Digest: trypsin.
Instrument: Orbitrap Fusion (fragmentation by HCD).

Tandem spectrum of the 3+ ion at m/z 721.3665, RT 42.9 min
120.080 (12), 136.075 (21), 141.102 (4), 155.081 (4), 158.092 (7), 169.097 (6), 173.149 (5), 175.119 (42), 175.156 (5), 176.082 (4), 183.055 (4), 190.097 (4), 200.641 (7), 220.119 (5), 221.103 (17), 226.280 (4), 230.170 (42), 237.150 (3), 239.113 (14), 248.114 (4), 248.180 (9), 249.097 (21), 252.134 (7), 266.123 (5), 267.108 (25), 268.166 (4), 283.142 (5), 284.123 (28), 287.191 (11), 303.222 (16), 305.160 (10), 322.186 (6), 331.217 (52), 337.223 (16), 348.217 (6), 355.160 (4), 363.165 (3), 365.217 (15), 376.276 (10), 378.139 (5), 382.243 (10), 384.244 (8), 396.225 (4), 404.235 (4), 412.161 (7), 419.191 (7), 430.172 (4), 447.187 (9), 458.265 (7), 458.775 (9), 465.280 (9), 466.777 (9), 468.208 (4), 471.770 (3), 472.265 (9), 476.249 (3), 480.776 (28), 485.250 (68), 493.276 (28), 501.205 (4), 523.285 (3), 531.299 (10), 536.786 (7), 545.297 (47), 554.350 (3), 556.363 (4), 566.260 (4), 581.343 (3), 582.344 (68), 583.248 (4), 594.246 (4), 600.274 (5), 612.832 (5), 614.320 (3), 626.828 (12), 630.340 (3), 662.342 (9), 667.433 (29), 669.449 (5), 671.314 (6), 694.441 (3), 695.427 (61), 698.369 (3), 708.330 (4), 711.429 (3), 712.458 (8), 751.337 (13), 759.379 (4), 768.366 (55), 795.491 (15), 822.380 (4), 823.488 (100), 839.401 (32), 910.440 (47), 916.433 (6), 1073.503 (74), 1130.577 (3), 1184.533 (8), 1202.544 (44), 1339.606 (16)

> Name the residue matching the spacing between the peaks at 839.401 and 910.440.
The gap amounts to 71.039; the matching residue is alanine (A) at residue mass 71.037.

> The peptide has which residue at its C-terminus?
R = arginine.

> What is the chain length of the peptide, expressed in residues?
Number of residues: 17.

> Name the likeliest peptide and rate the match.
[+229.1629]-TPPGLQHEYAAPADYFR (0.99)

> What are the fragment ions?
120.080 immonium F | 136.075 immonium Y | 141.102 int. AP-CO | 155.081 int. PG | 158.092 y1-NH3 | 169.097 int. AP | 175.119 y1 | 230.170 tag ion | 239.113 int. HE-CO | 249.097 int. HE-H2O | 252.134 int. PPG | 266.123 int. QH | 267.108 int. HE | 268.166 int. PGL | 284.123 int. PAD | 303.222 a1 | 305.160 y2-NH3 | 322.186 y2 | 331.217 b1 | 355.160 int. APAD | 365.217 int. PPGL | 396.225 int. PGLQ | 412.161 int. HEY-H2O | 430.172 int. HEY | 447.187 int. PADY | 471.770 b7-H2O++ | 472.265 b7-NH3++ | 480.776 b7++ | 485.250 y3 | 493.276 int. PPGLQ | 501.205 int. HEYA | 536.786 b8-NH3++ | 545.297 b8++ | 554.350 a4 | 582.344 b4 | 583.248 y4-NH3 | 600.274 y4 | 626.828 b9++ | 662.342 b10++ | 667.433 a5 | 671.314 y5 | 695.427 b5 | 751.337 y6-NH3 | 768.366 y6 | 795.491 a6 | 822.380 y7-NH3 | 823.488 b6 | 839.401 y7 | 910.440 y8 | 916.433 y16++ | 1073.503 y9 | 1184.533 y10-H2O | 1202.544 y10 | 1339.606 y11

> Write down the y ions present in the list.
y1, y2, y3, y4, y5, y6, y7, y8, y9, y10, y11 and y16.

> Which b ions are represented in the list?
b1, b4, b5, b6, b7, b8, b9 and b10.

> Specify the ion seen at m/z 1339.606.
m/z 1339.606 is y11: the last 11 residues (HEYAAPADYFR), charge 1+.